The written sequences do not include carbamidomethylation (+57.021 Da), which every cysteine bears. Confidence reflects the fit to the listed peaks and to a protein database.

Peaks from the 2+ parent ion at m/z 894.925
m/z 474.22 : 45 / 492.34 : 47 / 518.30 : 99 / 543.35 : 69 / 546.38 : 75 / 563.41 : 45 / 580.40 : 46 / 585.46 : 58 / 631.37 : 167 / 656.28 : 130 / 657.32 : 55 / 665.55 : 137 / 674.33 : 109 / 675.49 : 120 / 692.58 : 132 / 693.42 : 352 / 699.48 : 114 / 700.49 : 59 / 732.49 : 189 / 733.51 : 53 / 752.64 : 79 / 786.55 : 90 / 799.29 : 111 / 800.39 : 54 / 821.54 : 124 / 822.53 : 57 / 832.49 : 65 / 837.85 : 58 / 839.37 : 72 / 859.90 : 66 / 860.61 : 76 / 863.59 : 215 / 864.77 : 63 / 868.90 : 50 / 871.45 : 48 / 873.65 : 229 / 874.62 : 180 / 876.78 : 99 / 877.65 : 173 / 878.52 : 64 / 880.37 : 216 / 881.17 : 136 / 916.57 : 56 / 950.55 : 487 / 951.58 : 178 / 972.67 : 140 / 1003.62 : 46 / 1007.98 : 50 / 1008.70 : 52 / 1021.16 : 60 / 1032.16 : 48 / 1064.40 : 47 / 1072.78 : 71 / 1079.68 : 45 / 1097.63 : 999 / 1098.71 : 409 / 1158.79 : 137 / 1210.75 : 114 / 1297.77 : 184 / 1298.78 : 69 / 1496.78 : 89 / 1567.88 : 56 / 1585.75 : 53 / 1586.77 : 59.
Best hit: ESFQSIFSMTNEIAGK - near certain
Elemental formula: C78H121N19O27S | Theoretical neutral mass: 1787.8400 Da | Intensity explained: 52% | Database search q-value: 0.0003 | From protein: Methyl-accepting chemotaxis protein McpB (mcpB, P39215) | Organism: Bacillus subtilis | Measured neutral mass: 1787.835 Da
Identified fragments: 631.37 y6, 732.49 y7, 863.59 y8, 950.55 y9, 1097.63 y10, 1210.75 y11, 1297.77 y12, 492.34 b4, 692.58 b6, 839.37 b7, 1585.75 b14, 1079.68 y10-H2O, 474.22 b4-H2O, 674.33 b6-H2O, 675.49 b6-NH3, 821.54 b7-H2O, 1496.78 b13-H2O, 1567.88 b14-H2O, 733.51 y7 iso1, 864.77 y8 iso1, 951.58 y9 iso1, 1098.71 y10 iso1, 1298.78 y12 iso1, 1586.77 b14 iso1

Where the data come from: Sample origin: Bacillus subtilis subsp. subtilis str. 168. Experimental condition: strain: 168 trp+; material: cells; extract: Lys-C digest; method: LTQ Orbitrap Elite, CID. Fragmentation | CID. Expect fragment mass errors of up to 0.5 m/z.